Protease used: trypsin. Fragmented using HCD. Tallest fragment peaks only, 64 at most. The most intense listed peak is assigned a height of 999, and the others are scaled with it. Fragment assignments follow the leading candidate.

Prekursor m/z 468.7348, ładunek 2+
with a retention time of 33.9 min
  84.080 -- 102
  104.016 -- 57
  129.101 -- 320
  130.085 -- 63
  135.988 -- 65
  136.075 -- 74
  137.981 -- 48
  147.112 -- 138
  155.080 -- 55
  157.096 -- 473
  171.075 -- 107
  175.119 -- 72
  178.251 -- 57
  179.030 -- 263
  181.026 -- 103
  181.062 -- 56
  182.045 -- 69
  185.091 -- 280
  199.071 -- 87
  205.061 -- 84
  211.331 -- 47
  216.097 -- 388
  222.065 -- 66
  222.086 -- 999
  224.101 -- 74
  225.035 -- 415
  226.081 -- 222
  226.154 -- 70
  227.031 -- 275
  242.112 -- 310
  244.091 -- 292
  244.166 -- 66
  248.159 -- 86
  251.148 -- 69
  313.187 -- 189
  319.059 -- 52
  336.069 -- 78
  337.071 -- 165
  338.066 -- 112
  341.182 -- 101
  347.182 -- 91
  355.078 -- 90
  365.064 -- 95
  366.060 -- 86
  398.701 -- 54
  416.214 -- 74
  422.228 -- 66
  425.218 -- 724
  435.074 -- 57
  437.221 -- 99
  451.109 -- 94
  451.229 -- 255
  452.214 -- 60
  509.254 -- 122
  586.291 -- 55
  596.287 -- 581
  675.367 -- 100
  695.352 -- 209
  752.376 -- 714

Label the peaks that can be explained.
y1 (147.112), y2 (248.159), y4 (422.228), y5 (509.254), y6 (596.287), y7 (695.352), y8 (752.376), y9²⁺ (425.218), b2 (185.091), b3 (242.112), b4 (341.182), y1-H2O (129.101), y1-NH3 (130.085), y9-H2O²⁺ (416.214), b3-H2O (224.101), a2 (157.096), a4 (313.187), Imm-K-NH3 (84.080)

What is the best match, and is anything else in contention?
SPGVSSSSTK (confidence 99%)

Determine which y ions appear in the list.
y1, y2, y4, y5, y6, y7, y8 and y9.

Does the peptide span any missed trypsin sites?
No missed cleavages.

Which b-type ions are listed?
b2, b3 and b4.